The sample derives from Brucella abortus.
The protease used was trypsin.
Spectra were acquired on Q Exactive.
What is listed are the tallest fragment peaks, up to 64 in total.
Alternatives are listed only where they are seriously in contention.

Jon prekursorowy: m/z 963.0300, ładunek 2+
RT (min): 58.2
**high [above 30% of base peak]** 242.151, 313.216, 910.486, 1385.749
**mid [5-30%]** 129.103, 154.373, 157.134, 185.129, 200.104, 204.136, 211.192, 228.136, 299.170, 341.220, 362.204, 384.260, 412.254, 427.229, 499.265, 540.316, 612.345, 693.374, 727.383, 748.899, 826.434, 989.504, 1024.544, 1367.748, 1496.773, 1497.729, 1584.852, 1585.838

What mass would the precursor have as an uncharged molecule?
Take the m/z, subtract 1.00728, multiply what remains by 2, and you get 1924.045 Da.

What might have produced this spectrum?
AIGVAQPLSVYVDLHGTGK
Match confidence: secure

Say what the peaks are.
1385.749: y13
242.151: b3
989.504: y9
341.220: b4
499.265: y5
612.345: y6
299.170: int. VAQ
129.103: y1-H2O
727.383: y7
1367.748: y13-H2O
748.899: y14-NH3^2
157.134: a2
384.260: a5
693.374: y13^2
362.204: y4
1496.773: y14-NH3
412.254: b5
826.434: y8
185.129: b2
1584.852: y15
204.136: y2
228.136: int. GVA
200.104: int. AQ
540.316: b6

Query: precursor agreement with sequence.
Theoretical m/z = 963.0282, thus error = +1.9 ppm.